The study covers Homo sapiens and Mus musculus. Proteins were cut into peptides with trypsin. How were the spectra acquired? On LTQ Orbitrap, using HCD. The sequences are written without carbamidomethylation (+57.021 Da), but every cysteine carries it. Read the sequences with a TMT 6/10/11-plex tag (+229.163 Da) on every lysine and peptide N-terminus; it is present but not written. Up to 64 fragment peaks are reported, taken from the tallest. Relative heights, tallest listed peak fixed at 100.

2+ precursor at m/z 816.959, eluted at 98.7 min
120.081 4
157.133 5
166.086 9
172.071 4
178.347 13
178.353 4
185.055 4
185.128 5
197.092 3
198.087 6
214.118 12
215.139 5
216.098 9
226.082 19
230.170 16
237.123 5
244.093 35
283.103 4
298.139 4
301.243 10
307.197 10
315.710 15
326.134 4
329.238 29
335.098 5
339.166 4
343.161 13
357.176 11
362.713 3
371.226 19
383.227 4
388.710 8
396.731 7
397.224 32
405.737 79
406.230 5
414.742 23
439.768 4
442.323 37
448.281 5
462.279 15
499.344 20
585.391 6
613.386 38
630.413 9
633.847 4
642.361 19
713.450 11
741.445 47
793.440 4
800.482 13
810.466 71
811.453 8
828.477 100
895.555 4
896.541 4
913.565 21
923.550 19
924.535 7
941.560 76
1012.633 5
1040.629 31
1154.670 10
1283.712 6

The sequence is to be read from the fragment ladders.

The precursor at m/z 816.959, charge 2+, has a neutral mass of 1631.903 Da.

The b-ion series, read from the N-terminus, with a start of 1.007 (one proton):
b1 329.238: +328.231 = V with the terminal +229.16
b2 442.323: +113.085 = L/I
b3 499.344: +57.021 = G
b4 613.386: +114.042 = N
b5 741.445: +128.059 = Q
b6 828.477: +87.032 = S
b7 941.560: +113.083 = L/I
b8 1040.629: +99.069 = V
b9 1154.670: +114.041 = N
b10 1283.712: +129.042 = E
From the final b ion to the full peptide (MH+, water subtracted): 331.19 = a gap, not read here

From these steps alone: VLGNQSLVNE[gap 331.19]. L = Leu or Ile.

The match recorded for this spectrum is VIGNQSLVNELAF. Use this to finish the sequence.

LAF weighs 331.190, for the gap of 331.19.
Whole peptide: calculated 1631.909 Da, measured 1631.903.

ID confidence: 99%
Fragment annotation:
- y1, 166.086
- y2, 237.123
- b1, 329.238
- b2, 442.323
- b3, 499.344
- b4, 613.386
- b5, 741.445
- b6, 828.477
- b7, 941.560
- b8, 1040.629
- b9, 1154.670
- b10, 1283.712
- b6-H2O, 810.466
- b6-NH3, 811.453
- b7-H2O, 923.550
- b7-NH3, 924.535
- a1, 301.243
- a4, 585.391
- a5, 713.450
- a6, 800.482
- a7, 913.565
- a8, 1012.633
- int. LA-CO, 157.133
- int. GN, 172.071
- int. LA, 185.128
- int. QS-H2O, 198.087
- int. VN, 214.118
- int. QS, 216.098
- int. NE-H2O, 226.082
- int. NE, 244.093
- int. NEL-H2O, 339.166
- int. VNE, 343.161
- int. NEL, 357.176
- imm(F), 120.081
- intact tag, 230.170